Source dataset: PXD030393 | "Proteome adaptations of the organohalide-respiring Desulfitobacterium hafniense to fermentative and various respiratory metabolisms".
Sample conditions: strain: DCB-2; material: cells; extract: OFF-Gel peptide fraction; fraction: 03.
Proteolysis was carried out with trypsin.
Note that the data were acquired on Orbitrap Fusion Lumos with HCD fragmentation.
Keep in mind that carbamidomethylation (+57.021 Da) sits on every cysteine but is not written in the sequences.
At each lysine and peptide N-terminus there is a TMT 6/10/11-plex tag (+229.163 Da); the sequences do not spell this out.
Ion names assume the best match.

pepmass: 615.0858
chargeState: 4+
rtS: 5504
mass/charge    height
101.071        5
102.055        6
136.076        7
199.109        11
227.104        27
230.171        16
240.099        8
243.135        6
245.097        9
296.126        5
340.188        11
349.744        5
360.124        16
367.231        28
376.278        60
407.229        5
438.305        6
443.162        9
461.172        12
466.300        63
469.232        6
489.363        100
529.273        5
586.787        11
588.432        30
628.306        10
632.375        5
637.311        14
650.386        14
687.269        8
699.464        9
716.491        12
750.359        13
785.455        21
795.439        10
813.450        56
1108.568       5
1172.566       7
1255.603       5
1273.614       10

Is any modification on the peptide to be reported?
Yes. To report: oxidation on M7.

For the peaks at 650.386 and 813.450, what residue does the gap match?
Spacing 163.064 -> tyrosine (Y), residue mass 163.063.

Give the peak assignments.
y1+ 376.278, y2+ 489.363, y3+ 588.432, y4+ 716.491, b1+ 367.231, b2+ 466.300, b4+ 650.386, b5+ 813.450, b5++ 407.229, b7++ 529.273, b8+ 1172.566, b8++ 586.787, b9+ 1273.614, b9++ 637.311, b11++ 750.359, y4-NH3+ 699.464, b4-H2O+ 632.375, b5-H2O+ 795.439, b8-CH4SO+ 1108.568, b9-H2O+ 1255.603, b9-H2O++ 628.306, a2+ 438.305, a5+ 785.455, int. TP 199.109, int. PE 227.104, int. EL 243.135, int. PM[+15.9949] 245.097, int. PEL 340.188, int. PM[+15.9949]D 360.124, int. PM[+15.9949]DT 461.172, int. PELE 469.232, int. PM[+15.9949]DTPE 687.269, Q immonium 101.071, E immonium 102.055, Y immonium 136.076, cleaved tag 230.171

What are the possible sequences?
HVPSYPM[+15.9949]DTPELEQVLK
Est. probability: 0.85
Not ruled out: HVPSYP[+15.9949]MDTPELEQVLK [0.15]
The doubt is over which residue is modified.

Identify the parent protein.
Rhodanese domain protein (Dhaf_3866, B8FS94), residues 84 to 100.

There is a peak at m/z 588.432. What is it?
The ion observed at m/z 588.432 is y3+. It represents the last 3 residues (VLK), charge 1+.

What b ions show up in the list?
b1, b2, b4, b5, b7, b8, b9 and b11.

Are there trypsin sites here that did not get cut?
No missed cleavages.